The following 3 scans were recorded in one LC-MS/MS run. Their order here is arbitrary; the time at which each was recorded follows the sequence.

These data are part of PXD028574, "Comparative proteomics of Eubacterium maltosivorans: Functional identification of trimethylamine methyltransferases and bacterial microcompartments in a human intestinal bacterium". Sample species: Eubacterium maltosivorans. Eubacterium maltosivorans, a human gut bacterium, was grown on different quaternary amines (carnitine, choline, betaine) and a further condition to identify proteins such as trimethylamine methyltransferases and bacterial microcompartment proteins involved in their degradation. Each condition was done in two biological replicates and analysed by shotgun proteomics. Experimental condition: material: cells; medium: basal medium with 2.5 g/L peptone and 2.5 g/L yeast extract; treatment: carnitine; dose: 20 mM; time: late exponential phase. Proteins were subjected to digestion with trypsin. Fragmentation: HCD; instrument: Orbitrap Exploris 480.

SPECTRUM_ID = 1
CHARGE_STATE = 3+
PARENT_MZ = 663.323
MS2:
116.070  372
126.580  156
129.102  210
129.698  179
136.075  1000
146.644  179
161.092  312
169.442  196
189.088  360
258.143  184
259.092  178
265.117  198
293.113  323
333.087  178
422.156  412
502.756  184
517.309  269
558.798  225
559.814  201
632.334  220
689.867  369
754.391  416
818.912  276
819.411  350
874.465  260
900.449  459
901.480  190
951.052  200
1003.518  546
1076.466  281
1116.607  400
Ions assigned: 136.075 imm Y | 1003.518 y8 | 900.449 y14++ | 754.391 y12++ | 422.156 internal YEE | 1116.607 y9 | 689.867 y11++ | 189.088 b2 | 819.411 y13++ M+1 | 293.113 internal YE | 161.092 a2 | 818.912 y13++ | 517.309 y4 | 874.465 y7 | 558.798 y9++ | 632.334 y5 | 265.117 internal TY | 259.092 internal EE
Possible identities:
  STYEEYVIENKDITQR [confident]
Retention time: 22.4 min

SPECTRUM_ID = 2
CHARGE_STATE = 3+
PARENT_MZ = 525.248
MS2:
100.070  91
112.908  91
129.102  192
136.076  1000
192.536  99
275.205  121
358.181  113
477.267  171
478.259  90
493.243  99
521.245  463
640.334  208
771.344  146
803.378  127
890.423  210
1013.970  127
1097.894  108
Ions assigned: 136.076 imm Y | 521.245 b4 | 890.423 y7 | 640.334 y5 | 129.102 y1-H2O | 477.267 y4 | 771.344 b6 | 803.378 y6 | 275.205 y2 | 358.181 b3
Possible identities:
  RSNYYSYYSDKK [confident]
Retention time: 10.4 min

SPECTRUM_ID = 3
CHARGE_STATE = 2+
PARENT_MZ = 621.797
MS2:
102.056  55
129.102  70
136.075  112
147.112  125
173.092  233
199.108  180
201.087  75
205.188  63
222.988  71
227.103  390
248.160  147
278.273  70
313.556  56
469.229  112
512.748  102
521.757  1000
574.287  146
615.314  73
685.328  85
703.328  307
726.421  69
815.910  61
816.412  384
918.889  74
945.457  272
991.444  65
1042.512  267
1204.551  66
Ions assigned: 521.757 y8++ | 227.103 internal PE | 816.412 y6 | 703.328 y5 | 945.457 y7 | 1042.512 y8 | 173.092 a2 | 199.108 internal PE-CO | 248.160 y2 | 574.287 y4 | 147.112 y1 | 136.075 imm Y | 469.229 internal PEIE | 512.748 y8-H2O++ | 201.087 b2 | 129.102 y1-H2O | 102.056 a1
Possible identities:
  EAPEIEYYTK [confident]
Retention time: 19.0 min